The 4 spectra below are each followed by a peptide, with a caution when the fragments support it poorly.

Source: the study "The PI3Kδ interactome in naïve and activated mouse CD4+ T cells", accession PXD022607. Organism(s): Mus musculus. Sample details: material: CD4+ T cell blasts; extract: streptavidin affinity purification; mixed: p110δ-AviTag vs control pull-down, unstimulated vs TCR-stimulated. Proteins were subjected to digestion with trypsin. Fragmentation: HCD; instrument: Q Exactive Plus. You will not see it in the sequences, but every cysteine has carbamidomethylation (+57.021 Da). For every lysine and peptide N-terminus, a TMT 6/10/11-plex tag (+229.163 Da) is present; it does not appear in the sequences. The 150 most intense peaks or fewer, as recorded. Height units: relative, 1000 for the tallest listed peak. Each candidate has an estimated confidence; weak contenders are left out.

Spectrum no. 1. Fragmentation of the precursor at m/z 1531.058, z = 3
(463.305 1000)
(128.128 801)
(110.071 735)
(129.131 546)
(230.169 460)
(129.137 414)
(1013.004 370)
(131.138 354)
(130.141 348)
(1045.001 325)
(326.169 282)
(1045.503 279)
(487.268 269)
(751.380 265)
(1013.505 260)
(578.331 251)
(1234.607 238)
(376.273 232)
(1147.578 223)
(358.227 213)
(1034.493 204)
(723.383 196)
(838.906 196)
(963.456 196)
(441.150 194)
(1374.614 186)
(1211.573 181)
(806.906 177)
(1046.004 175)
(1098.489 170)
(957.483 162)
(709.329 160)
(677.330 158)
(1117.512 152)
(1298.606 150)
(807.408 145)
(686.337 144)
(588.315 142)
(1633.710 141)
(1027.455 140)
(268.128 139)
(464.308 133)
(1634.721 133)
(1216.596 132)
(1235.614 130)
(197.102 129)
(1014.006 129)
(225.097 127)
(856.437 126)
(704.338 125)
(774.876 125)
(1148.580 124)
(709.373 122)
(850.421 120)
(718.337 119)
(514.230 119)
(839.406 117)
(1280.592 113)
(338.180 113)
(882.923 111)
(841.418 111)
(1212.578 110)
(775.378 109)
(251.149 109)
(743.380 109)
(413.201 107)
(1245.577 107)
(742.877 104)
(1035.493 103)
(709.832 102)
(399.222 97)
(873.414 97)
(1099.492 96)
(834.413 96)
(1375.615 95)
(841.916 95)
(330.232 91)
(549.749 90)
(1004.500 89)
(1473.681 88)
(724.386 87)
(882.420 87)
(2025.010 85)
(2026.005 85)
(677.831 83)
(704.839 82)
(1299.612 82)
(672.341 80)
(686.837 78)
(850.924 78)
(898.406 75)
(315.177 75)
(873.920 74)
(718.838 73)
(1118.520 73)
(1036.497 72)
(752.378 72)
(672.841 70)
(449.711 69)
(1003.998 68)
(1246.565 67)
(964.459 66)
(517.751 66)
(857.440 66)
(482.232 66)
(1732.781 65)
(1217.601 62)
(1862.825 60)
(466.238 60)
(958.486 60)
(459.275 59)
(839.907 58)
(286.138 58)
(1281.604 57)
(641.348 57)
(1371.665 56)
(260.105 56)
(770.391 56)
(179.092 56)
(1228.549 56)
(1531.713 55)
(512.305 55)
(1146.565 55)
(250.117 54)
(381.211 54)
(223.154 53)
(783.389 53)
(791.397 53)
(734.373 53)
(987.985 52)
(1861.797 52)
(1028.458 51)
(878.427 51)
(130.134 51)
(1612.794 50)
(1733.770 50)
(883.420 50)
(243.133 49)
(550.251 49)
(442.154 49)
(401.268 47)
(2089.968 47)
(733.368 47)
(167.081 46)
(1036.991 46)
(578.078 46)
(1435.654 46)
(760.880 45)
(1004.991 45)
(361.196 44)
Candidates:
- QETYM(+15.99)EALSHLQSPLDPSTLLEEVCVEQCTFMDSK with an M+1 precursor	firm
Matched intensity: 76%
Neutral mass: 4590.152 Da (M+1 peak)
Fragment assignments:
- 376.27: y1
- 463.31: y2
- 578.33: y3
- 709.37: y4
- 856.44: y5
- 957.48: y6
- 1117.51: y7
- 1245.58: y8
- 1374.61: y9
- 1473.68: y10
- 1633.71: y11
- 1732.78: y12
- 358.23: b1
- 487.27: b2
- 588.32: b3
- 751.38: b4
- 898.41: b5
- 1027.46: b6
- 1098.49: b7
- 1211.57: b8
- 1298.61: b9
- 1435.65: b10
- 718.34: b10^2
- 774.88: b11^2
- 838.91: b12^2
- 882.42: b13^2
- 1045.00: b16^2
- 1228.55: y8-17
- 733.37: b4-18
- 834.41: b5-64
- 963.46: b6-64
- 1034.49: b7-64
- 1147.58: b8-64
- 1234.61: b9-64
- 1280.59: b9-18
- 1371.67: b10-64
- 709.33: b10-18^2
- 873.41: b13-18^2
- 2025.01: b16-64
- 330.23: a1
- 459.28: a2
- 723.38: a4
- 197.10: internal SH-28
- 223.15: internal HL-28
- 225.10: internal SH
- 243.13: internal LE
- 251.15: internal HL
- 260.11: internal VC
- 268.13: internal PST-18
- 286.14: internal PST
- 326.17: internal PLD
- 338.18: internal LSH
- 399.22: internal PSTL
- 413.20: internal SPLD
- 466.24: internal SHLQ
- 512.31: internal PSTLL
- 641.35: internal PSTLLE
- 110.07: imm H
- 230.17: intact tag
- 128.13: reporter ion
- 129.13: reporter ion
- 129.14: reporter ion
- 130.13: reporter ion
- 130.14: reporter ion
- 131.14: reporter ion
- 464.31: y2+i
- 709.83: b10-18^2+i
- 718.84: b10^2+i
- 724.39: a4+i
- 734.37: b4-18+i
- 752.38: b4+i
- 775.38: b11^2+i
- 839.41: b12^2+i
- 839.91: b12^2+2i
- 857.44: y5+i
- 873.92: b13-18^2+i
- 882.92: b13^2+i
- 883.42: b13^2+2i
- 958.49: y6+i
- 964.46: b6-64+i
- 1028.46: b6+i
- 1035.49: b7-64+i
- 1036.50: b7-64+2i
- 1045.50: b16^2+i
- 1046.00: b16^2+2i
- 1099.49: b7+i
- 1118.52: y7+i
- 1148.58: b8-64+i
- 1212.58: b8+i
- 1235.61: b9-64+i
- 1281.60: b9-18+i
- 1299.61: b9+i
- 1375.62: y9+i
- 1634.72: y11+i
- 1733.77: y12+i
- 2026.01: b16-64+i

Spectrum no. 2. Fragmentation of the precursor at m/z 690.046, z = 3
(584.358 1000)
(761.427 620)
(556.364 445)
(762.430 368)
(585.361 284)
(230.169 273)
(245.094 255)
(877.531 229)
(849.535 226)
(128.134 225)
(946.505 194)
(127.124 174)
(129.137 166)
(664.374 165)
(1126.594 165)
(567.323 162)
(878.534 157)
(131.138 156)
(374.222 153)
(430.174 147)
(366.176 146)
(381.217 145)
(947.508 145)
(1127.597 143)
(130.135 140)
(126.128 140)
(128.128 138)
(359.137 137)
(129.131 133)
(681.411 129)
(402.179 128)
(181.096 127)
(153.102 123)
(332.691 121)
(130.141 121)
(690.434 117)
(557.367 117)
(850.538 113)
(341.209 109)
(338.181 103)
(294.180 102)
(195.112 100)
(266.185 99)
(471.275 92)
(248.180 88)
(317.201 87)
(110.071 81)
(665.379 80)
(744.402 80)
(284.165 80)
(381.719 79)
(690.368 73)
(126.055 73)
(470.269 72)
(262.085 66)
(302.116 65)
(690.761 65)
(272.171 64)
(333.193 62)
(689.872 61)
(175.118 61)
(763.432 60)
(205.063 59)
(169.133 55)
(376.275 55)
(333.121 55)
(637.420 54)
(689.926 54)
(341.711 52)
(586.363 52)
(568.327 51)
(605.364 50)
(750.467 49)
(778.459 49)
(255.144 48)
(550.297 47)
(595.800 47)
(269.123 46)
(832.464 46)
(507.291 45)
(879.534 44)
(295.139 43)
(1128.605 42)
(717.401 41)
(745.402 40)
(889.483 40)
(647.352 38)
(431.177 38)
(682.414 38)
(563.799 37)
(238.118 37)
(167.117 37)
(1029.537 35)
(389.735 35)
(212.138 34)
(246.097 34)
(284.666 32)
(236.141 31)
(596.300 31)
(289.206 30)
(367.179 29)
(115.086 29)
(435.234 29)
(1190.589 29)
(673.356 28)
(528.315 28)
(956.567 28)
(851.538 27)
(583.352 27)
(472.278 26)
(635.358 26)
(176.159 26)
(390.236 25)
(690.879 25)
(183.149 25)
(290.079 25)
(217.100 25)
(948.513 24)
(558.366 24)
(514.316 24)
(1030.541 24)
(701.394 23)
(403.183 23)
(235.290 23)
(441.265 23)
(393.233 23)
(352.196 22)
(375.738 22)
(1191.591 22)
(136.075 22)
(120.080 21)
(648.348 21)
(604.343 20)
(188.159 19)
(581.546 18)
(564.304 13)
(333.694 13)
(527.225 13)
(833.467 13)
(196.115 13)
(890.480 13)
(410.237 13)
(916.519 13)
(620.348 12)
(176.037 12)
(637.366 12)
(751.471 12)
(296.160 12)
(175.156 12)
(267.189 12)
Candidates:
- SGPLPPVPM(+15.99)GGAPPPPTPR with an M+1 precursor	firm
Matched intensity: 78%
Organism: Mus musculus
Neutral mass: 2067.116 Da (M+1 peak)
Fragment assignments:
- 175.12: y1
- 272.17: y2
- 470.27: y4
- 567.32: y5
- 284.17: y5^2
- 664.37: y6
- 332.69: y6^2
- 761.43: y7
- 381.22: y7^2
- 832.46: y8
- 889.48: y9
- 946.51: y10
- 1190.59: y12
- 595.80: y12^2
- 317.20: b1
- 374.22: b2
- 471.28: b3
- 584.36: b4
- 681.41: b5
- 778.46: b6
- 877.53: b7
- 255.14: y2-17
- 550.30: y5-17
- 647.35: y6-17
- 744.40: y7-17
- 1029.54: y11-64
- 1126.59: y12-64
- 563.80: y12-64^2
- 956.57: b8-18
- 289.21: a1
- 556.36: a4
- 750.47: a6
- 849.54: a7
- 167.12: internal PP-28
- 195.11: internal PP
- 205.06: internal M(+15.99)G
- 217.10: internal PM(+15.99)-28
- 245.09: internal PM(+15.99)
- 262.09: internal M(+15.99)GG
- 294.18: internal PPV
- 296.16: internal PPT
- 302.12: internal PM(+15.99)G
- 333.12: internal M(+15.99)GGA
- 359.14: internal PM(+15.99)GG
- 430.17: internal PM(+15.99)GGA
- 527.23: internal PM(+15.99)GGAP
- 230.17: intact tag
- 126.13: reporter ion
- 127.12: reporter ion
- 128.13: reporter ion
- 128.13: reporter ion
- 129.13: reporter ion
- 129.14: reporter ion
- 130.14: reporter ion
- 130.14: reporter ion
- 131.14: reporter ion
- 196.12: internal PP+i
- 246.10: internal PM(+15.99)+i
- 284.67: y5^2+i
- 333.19: y6^2+i
- 333.69: y6^2+2i
- 381.72: y7^2+i
- 431.18: internal PM(+15.99)GGA+i
- 472.28: b3+i
- 557.37: a4+i
- 558.37: a4+2i
- 564.30: y12-64^2+i
- 568.33: y5+i
- 585.36: b4+i
- 586.36: b4+2i
- 596.30: y12^2+i
- 665.38: y6+i
- 682.41: b5+i
- 745.40: y7-17+i
- 751.47: a6+i
- 762.43: y7+i
- 763.43: y7+2i
- 833.47: y8+i
- 850.54: a7+i
- 851.54: a7+2i
- 878.53: b7+i
- 879.53: b7+2i
- 890.48: y9+i
- 947.51: y10+i
- 948.51: y10+2i
- 1030.54: y11-64+i
- 1127.60: y12-64+i
- 1128.61: y12-64+2i
- 1191.59: y12+i

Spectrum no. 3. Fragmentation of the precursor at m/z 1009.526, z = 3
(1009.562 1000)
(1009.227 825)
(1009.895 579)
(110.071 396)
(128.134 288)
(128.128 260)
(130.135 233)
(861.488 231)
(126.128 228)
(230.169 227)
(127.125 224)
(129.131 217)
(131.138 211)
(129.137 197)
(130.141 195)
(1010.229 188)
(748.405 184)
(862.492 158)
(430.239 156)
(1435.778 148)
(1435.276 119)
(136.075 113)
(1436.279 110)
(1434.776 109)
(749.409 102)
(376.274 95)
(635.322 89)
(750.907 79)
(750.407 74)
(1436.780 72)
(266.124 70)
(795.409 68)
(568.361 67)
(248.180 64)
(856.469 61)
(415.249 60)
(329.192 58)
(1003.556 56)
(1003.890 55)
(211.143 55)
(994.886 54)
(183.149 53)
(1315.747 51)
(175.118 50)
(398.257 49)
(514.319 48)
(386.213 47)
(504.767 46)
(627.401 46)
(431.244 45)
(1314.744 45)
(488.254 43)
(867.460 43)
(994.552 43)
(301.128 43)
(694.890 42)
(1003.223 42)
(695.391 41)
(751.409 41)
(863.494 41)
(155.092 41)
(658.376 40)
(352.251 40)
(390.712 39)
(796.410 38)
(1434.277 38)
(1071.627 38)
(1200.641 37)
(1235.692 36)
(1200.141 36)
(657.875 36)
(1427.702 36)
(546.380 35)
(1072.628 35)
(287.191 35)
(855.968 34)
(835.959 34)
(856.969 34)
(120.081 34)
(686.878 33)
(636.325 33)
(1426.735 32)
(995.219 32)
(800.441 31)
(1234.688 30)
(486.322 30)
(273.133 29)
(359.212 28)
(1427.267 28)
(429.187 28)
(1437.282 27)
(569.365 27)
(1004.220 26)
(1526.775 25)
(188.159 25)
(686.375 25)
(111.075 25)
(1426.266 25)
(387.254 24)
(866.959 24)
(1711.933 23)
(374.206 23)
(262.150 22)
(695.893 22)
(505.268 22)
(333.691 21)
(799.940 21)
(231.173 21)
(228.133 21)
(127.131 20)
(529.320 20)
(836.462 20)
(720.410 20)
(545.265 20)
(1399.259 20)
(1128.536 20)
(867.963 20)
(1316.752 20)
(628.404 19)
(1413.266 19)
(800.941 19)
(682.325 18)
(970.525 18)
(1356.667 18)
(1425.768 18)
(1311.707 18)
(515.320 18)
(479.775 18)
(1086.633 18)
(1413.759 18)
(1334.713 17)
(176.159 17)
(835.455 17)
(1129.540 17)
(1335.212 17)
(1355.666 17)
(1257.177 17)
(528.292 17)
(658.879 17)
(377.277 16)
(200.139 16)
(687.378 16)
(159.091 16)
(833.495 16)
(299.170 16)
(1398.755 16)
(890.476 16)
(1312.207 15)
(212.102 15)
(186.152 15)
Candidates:
- EEFLIPIYHQVAVQFADLHDTPGR with an M+2 precursor	tentative
- EEFLIPIYHQVAVQ(+0.98)FADLHDTPGR with an M+1 precursor	speculative
Organism: Mus musculus
Neutral mass: 3025.556 Da (M+2 peak)
Fragment assignments, assuming the first:
- 175.12: y1
- 329.19: y3
- 430.24: y4
- 545.27: y5
- 273.13: y5^2
- 682.33: y6
- 795.41: y7
- 1128.54: y10
- 1355.67: y12
- 359.21: b1
- 488.25: b2
- 635.32: b3
- 748.41: b4
- 861.49: b5
- 1071.63: b7
- 1234.69: b8
- 686.38: b9^2
- 799.94: b11^2
- 835.46: b12^2
- 720.41: a4
- 833.50: a5
- 299.17: internal QVA
- 374.21: internal PIY
- 429.19: internal YHQ
- 110.07: imm H
- 120.08: imm F
- 136.08: imm Y
- 230.17: intact tag
- 126.13: reporter ion
- 127.13: reporter ion
- 127.13: reporter ion
- 128.13: reporter ion
- 128.13: reporter ion
- 129.13: reporter ion
- 129.14: reporter ion
- 130.14: reporter ion
- 130.14: reporter ion
- 131.14: reporter ion
- 111.08: imm H+i
- 231.17: intact tag+i
- 431.24: y4+i
- 636.33: b3+i
- 686.88: b9^2+i
- 687.38: b9^2+2i
- 749.41: b4+i
- 750.41: b4+2i
- 751.41: b4+3i
- 796.41: y7+i
- 800.44: b11^2+i
- 800.94: b11^2+2i
- 835.96: b12^2+i
- 836.46: b12^2+2i
- 862.49: b5+i
- 863.49: b5+2i
- 1072.63: b7+i
- 1129.54: y10+i
- 1235.69: b8+i
- 1356.67: y12+i

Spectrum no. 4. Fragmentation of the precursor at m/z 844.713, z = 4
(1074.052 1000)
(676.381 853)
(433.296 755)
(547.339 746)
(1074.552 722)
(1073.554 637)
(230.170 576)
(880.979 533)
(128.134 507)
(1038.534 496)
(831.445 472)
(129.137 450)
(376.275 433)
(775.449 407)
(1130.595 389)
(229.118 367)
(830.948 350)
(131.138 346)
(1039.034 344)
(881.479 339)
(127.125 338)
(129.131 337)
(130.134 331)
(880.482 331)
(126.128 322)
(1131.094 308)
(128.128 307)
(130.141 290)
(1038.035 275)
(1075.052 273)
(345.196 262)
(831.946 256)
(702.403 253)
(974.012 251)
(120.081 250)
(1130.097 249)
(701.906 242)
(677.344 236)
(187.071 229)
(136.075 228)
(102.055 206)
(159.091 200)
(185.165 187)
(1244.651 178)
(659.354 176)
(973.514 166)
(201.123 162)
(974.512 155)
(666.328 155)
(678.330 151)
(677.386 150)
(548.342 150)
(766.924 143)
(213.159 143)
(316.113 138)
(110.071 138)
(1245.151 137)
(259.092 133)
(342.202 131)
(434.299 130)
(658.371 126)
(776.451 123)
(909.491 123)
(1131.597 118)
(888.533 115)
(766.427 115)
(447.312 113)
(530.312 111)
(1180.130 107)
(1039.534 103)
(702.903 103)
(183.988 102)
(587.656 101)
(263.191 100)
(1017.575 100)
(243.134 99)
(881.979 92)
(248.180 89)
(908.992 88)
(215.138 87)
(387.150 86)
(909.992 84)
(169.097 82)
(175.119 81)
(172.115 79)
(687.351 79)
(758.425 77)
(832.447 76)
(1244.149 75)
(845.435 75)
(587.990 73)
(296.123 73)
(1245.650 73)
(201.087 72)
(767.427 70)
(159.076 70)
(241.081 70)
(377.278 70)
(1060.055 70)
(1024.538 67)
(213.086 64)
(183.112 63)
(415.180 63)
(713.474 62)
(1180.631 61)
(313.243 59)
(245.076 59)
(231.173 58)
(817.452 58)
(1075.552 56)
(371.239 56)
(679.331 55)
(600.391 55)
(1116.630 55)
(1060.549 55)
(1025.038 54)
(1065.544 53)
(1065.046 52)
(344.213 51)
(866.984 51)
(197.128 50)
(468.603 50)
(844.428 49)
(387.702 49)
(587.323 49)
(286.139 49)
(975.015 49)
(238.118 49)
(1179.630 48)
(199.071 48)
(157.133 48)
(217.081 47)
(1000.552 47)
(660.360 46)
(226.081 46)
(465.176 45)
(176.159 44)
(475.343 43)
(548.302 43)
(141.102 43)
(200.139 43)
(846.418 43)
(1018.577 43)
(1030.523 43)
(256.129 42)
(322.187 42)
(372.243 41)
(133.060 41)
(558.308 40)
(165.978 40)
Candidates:
- NGFEPASLKEEVGEEAIVELVENGK with an M+1 precursor	firm
Matched intensity: 85%
Organism: Mus musculus
Neutral mass: 3374.823 Da (M+1 peak)
Fragment assignments:
- 376.28: y1
- 433.30: y2
- 547.34: y3
- 676.38: y4
- 775.45: y5
- 888.53: y6
- 1017.58: y7
- 344.21: b1
- 548.30: b3
- 677.34: b4
- 701.91: b9^2
- 766.43: b10^2
- 830.95: b11^2
- 880.48: b12^2
- 908.99: b13^2
- 973.51: b14^2
- 1038.04: b15^2
- 1073.55: b16^2
- 1130.10: b17^2
- 1179.63: b18^2
- 1244.15: b19^2
- 530.31: y3-17
- 658.37: y4-18
- 659.35: y4-17
- 758.43: y5-17
- 1000.55: y7-17
- 1065.05: b16-17^2
- 141.10: internal PA-28
- 159.08: internal AS
- 169.10: internal PA
- 183.11: internal SL-18
- 185.17: internal IV-28
- 187.07: internal GE
- 201.09: internal EA
- 201.12: internal SL
- 213.16: internal IV
- 215.14: internal EL-28
- 229.12: internal EV
- 238.12: internal PAS-18
- 241.08: internal EE-18
- 243.13: internal EL
- 256.13: internal PAS
- 259.09: internal EE
- 286.14: internal EVG
- 316.11: internal GEE
- 342.20: internal IVE
- 387.15: internal GEEA
- 415.18: internal EEVG
- 600.39: internal LKE
- 102.06: imm E
- 120.08: imm F
- 230.17: intact tag
- 126.13: reporter ion
- 127.13: reporter ion
- 128.13: reporter ion
- 128.13: reporter ion
- 129.13: reporter ion
- 129.14: reporter ion
- 130.13: reporter ion
- 130.14: reporter ion
- 131.14: reporter ion
- 231.17: intact tag+i
- 377.28: y1+i
- 434.30: y2+i
- 548.34: y3+i
- 660.36: y4-17+i
- 677.39: y4+i
- 702.40: b9^2+i
- 702.90: b9^2+2i
- 766.92: b10^2+i
- 767.43: b10^2+2i
- 776.45: y5+i
- 831.45: b11^2+i
- 831.95: b11^2+2i
- 832.45: b11^2+3i
- 880.98: b12^2+i
- 881.48: b12^2+2i
- 881.98: b12^2+3i
- 909.49: b13^2+i
- 909.99: b13^2+2i
- 974.01: b14^2+i
- 974.51: b14^2+2i
- 975.02: b14^2+3i
- 1018.58: y7+i
- 1038.53: b15^2+i
- 1039.03: b15^2+2i
- 1039.53: b15^2+3i
- 1065.54: b16-17^2+i
- 1074.05: b16^2+i
- 1074.55: b16^2+2i
- 1075.05: b16^2+3i
- 1130.60: b17^2+i
- 1131.09: b17^2+2i
- 1131.60: b17^2+3i
- 1180.13: b18^2+i
- 1180.63: b18^2+2i
- 1244.65: b19^2+i
- 1245.15: b19^2+2i
- 1245.65: b19^2+3i